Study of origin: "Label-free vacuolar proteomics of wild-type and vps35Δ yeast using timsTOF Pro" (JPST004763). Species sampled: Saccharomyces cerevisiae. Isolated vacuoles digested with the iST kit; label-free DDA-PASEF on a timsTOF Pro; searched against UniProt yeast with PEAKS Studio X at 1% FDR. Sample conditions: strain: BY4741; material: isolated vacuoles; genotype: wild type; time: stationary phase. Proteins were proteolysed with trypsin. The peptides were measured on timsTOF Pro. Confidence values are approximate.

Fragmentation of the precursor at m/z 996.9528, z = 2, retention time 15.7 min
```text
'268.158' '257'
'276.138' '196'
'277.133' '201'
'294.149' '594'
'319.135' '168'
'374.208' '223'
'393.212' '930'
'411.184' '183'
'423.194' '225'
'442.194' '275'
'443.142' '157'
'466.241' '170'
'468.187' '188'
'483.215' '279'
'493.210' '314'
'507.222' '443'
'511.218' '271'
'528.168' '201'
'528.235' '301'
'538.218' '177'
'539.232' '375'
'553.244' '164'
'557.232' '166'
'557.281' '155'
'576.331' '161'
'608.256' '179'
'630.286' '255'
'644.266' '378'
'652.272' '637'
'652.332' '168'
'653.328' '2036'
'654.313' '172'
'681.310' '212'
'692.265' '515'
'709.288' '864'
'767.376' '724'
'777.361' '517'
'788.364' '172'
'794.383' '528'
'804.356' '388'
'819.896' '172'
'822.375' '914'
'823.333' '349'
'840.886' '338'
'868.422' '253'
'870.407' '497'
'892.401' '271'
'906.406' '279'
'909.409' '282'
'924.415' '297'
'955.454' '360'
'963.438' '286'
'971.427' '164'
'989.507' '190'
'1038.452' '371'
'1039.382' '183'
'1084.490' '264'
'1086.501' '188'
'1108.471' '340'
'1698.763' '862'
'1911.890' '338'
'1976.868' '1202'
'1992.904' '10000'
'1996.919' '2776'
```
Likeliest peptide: FFQDNGLSESTNPYVM(ox)K
Confidence in the match: 0.99
Lower-ranked matches: -
Mods: oxidation on M16
Elemental formula: C88H129N21O30S
Mass error: -1.2 ppm
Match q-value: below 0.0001
From protein: DnaJ-like chaperone JEM1 (JEM1, P40358)
Position in protein: 471-487
Measured neutral mass: 1991.891 Da
Assigned peaks: 276.138 [y2-H2O] | 277.133 [b2-H2O] | 294.149 [y2] | 393.212 [y3] | 652.272 [b5] | 653.328 [y5] | 692.265 [b6-NH3] | 709.288 [b6] | 767.376 [y6] | 794.383 [a7] | 804.356 [b7-H2O] | 822.375 [b7] | 840.886 [y15-H2O 2+] | 868.422 [y7] | 909.409 [b8] | 955.454 [y8] | 1038.452 [b9] | 1084.490 [y9] | 1698.763 [y15] | 1992.904 [prec]